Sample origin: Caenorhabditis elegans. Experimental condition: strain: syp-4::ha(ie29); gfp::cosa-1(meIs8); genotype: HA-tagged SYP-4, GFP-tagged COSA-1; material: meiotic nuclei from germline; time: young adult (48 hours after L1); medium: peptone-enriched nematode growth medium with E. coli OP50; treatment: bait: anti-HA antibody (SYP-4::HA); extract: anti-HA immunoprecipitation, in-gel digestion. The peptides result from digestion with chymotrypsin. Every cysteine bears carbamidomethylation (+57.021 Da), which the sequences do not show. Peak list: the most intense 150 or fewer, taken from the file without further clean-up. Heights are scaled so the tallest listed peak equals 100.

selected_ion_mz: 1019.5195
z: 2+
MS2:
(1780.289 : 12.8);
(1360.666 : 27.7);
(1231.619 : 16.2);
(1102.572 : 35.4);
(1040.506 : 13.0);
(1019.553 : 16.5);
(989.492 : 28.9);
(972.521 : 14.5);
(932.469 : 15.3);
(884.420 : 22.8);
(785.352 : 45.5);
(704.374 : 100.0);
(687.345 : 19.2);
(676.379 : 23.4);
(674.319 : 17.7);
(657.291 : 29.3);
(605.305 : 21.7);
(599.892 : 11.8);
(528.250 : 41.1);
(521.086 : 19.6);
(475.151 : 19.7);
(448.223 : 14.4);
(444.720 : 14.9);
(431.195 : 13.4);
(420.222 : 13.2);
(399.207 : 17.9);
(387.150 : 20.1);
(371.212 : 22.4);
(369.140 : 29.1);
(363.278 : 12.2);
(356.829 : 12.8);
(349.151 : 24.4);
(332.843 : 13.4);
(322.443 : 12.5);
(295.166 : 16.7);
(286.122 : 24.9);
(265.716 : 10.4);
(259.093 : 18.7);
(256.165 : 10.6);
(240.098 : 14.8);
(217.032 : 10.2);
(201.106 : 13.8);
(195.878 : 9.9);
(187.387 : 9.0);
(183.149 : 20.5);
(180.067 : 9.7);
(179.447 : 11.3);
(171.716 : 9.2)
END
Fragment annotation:
* 295.166 = y_2 +IY
* 605.305 = b_5
* 704.374 = b_6 +V
* 932.469 = b_8 +PM
* 989.492 = b_9 +G
* 1102.572 = b_10 +I
* 1231.619 = b_11 +E
* 1360.666 = b_12 +E
* 687.345 = b_6-17
* 676.379 = a_6
* 256.165 = internal-VGV
* 286.122 = internal-PMG
* 349.151 = internal-GQY
* 369.140 = internal-EEQ-18
* 387.150 = internal-EEQ
* 399.207 = internal-PMGI
* 431.195 = internal-MGIE
* 448.223 = internal-GQYV
* 528.250 = internal-PMGIE
* 657.291 = internal-PMGIEE
Matches:
1. KQGQYVPMGIEEQVGVIY [90%]
PTMs: none | Elemental formula: C92H144N22O28S | Calculated mass: 2037.0241 Da | Matched intensity: 55% | Species: Caenorhabditis elegans